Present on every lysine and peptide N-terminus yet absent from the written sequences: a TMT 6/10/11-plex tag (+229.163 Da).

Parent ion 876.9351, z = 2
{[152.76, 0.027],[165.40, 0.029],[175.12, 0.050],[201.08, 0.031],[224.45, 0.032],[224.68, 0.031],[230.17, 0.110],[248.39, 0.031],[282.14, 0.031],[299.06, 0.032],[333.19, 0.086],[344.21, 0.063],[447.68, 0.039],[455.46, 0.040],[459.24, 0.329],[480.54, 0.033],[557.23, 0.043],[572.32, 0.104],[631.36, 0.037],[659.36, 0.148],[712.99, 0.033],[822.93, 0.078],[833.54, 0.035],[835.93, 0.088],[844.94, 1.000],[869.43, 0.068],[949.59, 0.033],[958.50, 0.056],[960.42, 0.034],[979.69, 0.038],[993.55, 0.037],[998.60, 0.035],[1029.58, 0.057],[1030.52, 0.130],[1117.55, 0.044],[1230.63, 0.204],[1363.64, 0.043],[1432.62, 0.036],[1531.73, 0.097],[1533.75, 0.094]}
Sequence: NDLSPTTVM[Oxidation]SEGTR (0.99)
Chemical formula: C68[13C]4H122N19[15N]O28S
Calculated mass: 1751.8563 Da
Precursor mass error: -0.4 ppm
Share of listed intensity explained: 66%
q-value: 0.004
Source protein: Biliverdin reductase B (BLVRB, A0A8P0PFF5)
Position in protein: 134-147
Measured neutral mass: 1751.856 Da
Stretches of unproven order: P5-T7, V8-E11, G12-T13
Peak assignments: 175.12 [y1]; 333.19 [y3]; 344.21 [b1]; 459.24 [b2]; 572.32 [b3]; 659.36 [b4]; 958.50 [b7]; 1030.52 [y10-CH4SO]; 1117.55 [y11-CH4SO]; 1230.63 [y12-CH4SO]; 631.36 [a4]; 844.94 [precursor-CH4SO++]; 230.17 [whole tag]

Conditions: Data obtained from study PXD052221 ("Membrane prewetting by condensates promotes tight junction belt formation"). Taxon: Canis lupus familiaris. Sample conditions: strain: MDCK-II. Protein cleavage by trypsin. Run on Orbitrap Fusion Lumos.